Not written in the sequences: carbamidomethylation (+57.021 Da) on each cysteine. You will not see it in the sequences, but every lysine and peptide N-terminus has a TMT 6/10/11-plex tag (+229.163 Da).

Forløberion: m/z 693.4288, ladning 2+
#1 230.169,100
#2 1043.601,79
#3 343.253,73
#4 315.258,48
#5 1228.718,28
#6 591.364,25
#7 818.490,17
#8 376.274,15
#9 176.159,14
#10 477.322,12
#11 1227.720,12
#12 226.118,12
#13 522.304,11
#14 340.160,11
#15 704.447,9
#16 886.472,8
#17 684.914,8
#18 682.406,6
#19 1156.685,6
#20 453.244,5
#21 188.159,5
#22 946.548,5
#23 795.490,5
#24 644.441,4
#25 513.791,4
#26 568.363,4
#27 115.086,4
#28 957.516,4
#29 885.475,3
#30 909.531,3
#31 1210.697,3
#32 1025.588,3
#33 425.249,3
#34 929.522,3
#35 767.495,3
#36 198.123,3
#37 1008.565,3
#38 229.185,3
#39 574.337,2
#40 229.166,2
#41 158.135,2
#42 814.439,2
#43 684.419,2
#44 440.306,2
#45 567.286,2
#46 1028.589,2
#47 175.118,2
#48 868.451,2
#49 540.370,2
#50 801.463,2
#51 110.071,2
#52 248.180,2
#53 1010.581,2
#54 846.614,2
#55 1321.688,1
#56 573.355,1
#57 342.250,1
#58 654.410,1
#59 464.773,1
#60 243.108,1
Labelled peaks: 376.27 y1; 477.32 y2; 591.36 y3; 704.45 y4; 818.49 y5; 946.55 y6; 1043.60 y7; 522.30 y7²⁺; 343.25 b1; 440.31 b2; 568.36 b3; 682.41 b4; 795.49 b5; 909.53 b6; 1010.58 b7; 573.36 y3-H2O; 574.34 y3-NH3; 801.46 y5-NH3; 929.52 y6-NH3; 464.77 y6-H2O²⁺; 1025.59 y7-H2O; 513.79 y7-NH3²⁺; 315.26 a1; 540.37 a3; 654.41 a4; 767.50 a5; 684.42 prec-H2O²⁺; 684.91 prec-NH3²⁺; 198.12 PQ-CO internal; 226.12 PQ internal; 243.11 QN internal; 340.16 PQN internal; 453.24 PQNI internal; 567.29 PQNIN internal; 230.17 whole tag
First choice: LPQNINTK
Estimated confidence: 99%
PTMs: only the fixed ones
Precursor mass error: -1.0 ppm
Cleavages seen: 7 of 7
Protein: Aminotransferase class I/classII large domain-containing protein (NEMVEDRAFT_v1g246349, A7SNC9)
Location: 141-148
Residues whose order the peaks leave open: none

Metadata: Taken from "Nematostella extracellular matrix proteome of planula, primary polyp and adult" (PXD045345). The sample derives from Nematostella vectensis. The sample: material: decellularized mesoglea (extracellular matrix). Digestion was done with trypsin. The spectra were recorded on Q Exactive.